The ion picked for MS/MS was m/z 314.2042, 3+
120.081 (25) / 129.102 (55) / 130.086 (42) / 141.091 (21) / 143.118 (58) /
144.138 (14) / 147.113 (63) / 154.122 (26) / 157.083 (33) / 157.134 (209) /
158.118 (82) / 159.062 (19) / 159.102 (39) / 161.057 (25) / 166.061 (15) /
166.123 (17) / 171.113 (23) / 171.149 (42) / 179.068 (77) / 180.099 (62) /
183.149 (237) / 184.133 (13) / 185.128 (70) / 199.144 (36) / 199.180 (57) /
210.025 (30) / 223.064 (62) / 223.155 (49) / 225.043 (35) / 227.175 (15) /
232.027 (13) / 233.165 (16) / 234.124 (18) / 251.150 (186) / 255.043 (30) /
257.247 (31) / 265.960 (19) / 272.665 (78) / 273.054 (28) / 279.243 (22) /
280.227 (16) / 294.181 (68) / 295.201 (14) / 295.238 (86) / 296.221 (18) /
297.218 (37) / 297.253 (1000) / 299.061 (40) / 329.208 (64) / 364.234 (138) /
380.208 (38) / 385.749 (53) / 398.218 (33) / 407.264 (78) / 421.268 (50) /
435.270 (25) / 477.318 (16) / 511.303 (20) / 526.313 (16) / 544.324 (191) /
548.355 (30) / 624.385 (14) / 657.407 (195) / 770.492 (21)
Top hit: VALIHLFK - 99%
Mods: none
Molecular formula: C47H77N11O9
Precursor error: +0.2 ppm
Intensity explained: 31%
Neutral mass: 939.591 Da
Ions assigned:
| m/z | ion |
|---|---|
| 120.081 | Imm-F |
| 129.102 | y1-H2O |
| 130.086 | y1-NH3 |
| 143.118 | a2 |
| 147.113 | y1 |
| 171.113 | b2 |
| 272.665 | y4++ |
| 294.181 | y2 |
| 329.208 | y5++ |
| 364.234 | int(LIH) |
| 385.749 | y6++ |
| 398.218 | int(HLF) |
| 407.264 | y3 |
| 421.268 | y7++ |
| 435.270 | int(ALIH) |
| 477.318 | int(LIHL) |
| 511.303 | int(IHLF) |
| 526.313 | y4-H2O |
| 544.324 | y4 |
| 657.407 | y5 |
| 770.492 | y6 |

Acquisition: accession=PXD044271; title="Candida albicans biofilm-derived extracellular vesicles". Taxon: Candida albicans. The sample: strain: SC5314; material: biofilm-derived extracellular vesicles; medium: RPMI 1640 with HEPES; time: 48 h biofilm growth. Proteolytic enzyme: trypsin. Instrument | Q Exactive HF.